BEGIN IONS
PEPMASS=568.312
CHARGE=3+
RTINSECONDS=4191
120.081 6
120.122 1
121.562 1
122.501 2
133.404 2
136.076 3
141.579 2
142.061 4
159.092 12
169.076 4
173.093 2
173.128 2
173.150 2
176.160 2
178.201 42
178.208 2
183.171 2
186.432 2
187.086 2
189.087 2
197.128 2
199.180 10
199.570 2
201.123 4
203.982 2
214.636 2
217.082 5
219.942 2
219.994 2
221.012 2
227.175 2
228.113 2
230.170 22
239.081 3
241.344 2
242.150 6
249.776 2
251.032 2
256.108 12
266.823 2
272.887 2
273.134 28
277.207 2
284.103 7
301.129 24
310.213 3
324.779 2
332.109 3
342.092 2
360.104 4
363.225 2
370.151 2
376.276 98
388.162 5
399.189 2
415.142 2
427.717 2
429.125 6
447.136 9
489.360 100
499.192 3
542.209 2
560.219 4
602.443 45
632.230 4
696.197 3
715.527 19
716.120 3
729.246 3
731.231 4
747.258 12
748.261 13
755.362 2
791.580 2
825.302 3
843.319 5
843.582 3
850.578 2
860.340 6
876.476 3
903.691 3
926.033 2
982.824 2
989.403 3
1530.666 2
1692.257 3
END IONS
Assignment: NWSEDDLQLLIK[+229.1629] (0.99)
PTMs: a TMT 6/10/11-plex tag on K12 | Molecular formula: C74[13C]4H124N17[15N]O24 | Matched intensity: 68% | Backbone bonds with an ion: 9 of 11 | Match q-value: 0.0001 | Organism: Mus musculus | Residues whose order the peaks leave open: N1-W2, E4-D5
Identified fragments:
159.092  W immonium
189.087  internal SE-28
199.180  internal LL-28
217.082  internal SE
227.175  internal LL
230.170  intact tag
242.150  internal LQ
273.134  a2
284.103  b2-17
301.129  b2
332.109  internal SED
342.092  internal EDD-18
360.104  internal EDD
370.151  b3-18
376.276  y1
388.162  b3
447.136  internal SEDD
489.360  y2
499.192  b4-18
602.443  y3
632.230  b5
715.527  y4
729.246  b6-18
747.258  b6
843.319  b7-17
843.582  y5
860.340  b7

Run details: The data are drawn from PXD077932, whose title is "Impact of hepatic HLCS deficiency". The sample was sourced from Mus musculus. Experimental condition: run type: fraction series; material: liver; genotype: Hlcs floxed; time: 24 h fasted; tmt mix: eGFP-injected control and iCre-injected Hlcs liver knockout; fraction: 15. Proteolysis: trypsin. Tandem mass spectra were obtained on Orbitrap Fusion Lumos by means of HCD fragmentation.